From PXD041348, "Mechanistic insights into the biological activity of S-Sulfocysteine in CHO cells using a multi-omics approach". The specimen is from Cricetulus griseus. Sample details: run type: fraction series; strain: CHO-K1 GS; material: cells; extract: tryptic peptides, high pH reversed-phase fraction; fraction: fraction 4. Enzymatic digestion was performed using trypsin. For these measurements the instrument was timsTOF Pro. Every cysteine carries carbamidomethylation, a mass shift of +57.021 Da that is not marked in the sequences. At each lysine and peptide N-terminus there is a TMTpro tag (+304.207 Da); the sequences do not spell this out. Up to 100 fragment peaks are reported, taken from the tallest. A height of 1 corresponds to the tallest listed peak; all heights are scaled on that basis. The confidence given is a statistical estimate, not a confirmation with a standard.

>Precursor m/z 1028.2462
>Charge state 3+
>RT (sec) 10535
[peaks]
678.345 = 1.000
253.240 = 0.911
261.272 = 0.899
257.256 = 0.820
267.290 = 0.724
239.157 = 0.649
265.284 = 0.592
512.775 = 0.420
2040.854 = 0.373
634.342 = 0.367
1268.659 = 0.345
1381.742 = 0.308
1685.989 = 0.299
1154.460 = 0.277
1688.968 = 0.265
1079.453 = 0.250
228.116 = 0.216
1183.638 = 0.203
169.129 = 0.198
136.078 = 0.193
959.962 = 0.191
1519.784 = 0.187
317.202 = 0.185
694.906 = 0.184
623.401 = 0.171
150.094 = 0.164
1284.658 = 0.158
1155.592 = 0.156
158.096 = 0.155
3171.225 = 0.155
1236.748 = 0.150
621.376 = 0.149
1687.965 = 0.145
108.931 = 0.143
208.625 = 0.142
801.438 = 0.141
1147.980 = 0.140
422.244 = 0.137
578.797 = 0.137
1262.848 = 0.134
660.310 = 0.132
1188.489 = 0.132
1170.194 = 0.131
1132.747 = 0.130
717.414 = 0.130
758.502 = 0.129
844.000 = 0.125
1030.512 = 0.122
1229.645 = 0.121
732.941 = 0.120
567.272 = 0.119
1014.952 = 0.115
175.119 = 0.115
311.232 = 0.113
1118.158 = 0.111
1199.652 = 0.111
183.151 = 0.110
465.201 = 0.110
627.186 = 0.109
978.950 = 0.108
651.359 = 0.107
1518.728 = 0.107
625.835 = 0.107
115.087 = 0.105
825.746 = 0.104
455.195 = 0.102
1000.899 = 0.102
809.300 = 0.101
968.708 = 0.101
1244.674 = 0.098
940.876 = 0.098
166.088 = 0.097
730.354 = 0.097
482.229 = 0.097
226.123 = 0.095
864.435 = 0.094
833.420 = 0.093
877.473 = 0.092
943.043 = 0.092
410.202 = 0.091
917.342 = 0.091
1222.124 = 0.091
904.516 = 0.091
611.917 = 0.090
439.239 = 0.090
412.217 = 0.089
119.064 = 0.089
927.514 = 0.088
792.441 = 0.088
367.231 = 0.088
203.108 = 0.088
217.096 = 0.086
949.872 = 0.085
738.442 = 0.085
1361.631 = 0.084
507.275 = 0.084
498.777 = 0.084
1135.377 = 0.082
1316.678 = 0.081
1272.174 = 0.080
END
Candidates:
1. IQGNGILQLFANLLTPQSSCTAK: tentative, 60%
2. something unlisted: tentative, 40%
Neutral mass: 3081.717 Da
Peak labels: 1183.64 (y19^2) | 623.40 (y3) | 717.41 (b4)